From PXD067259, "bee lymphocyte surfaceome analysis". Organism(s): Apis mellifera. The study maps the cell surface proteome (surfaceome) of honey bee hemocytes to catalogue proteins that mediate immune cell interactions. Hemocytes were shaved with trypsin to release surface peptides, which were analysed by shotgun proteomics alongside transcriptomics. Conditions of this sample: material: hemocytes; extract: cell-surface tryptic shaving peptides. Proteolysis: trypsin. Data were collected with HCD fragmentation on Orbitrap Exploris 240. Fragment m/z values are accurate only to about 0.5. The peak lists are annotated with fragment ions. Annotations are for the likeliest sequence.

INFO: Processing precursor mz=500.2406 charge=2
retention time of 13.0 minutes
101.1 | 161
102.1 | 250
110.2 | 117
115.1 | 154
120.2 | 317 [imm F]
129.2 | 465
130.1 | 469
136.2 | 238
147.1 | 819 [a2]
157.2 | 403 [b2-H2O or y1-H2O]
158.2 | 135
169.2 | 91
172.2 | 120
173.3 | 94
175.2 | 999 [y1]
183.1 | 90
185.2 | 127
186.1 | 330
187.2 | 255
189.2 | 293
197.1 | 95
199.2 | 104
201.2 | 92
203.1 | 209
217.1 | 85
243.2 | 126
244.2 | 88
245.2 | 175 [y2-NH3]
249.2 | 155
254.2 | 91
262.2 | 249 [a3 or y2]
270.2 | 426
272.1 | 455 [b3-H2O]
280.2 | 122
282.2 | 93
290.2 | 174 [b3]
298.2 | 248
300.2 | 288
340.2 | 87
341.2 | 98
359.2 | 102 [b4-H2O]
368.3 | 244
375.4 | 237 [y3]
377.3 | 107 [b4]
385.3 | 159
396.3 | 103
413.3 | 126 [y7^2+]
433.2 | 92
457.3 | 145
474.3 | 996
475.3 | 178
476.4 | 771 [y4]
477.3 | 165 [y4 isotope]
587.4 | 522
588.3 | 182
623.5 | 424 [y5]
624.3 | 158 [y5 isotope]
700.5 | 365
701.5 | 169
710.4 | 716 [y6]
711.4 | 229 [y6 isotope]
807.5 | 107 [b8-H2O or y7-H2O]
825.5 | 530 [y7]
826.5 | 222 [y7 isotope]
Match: SSDSFTISR
Assignment confidence: high
Not ruled out: none found
Mass error: -0.2 ppm
Cleavages seen: 6 of 8
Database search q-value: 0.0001
Source protein: Cyclin-Q (412342, A0A7M7G954)
Protein's organism: Apis mellifera
Observed mass: 998.467 Da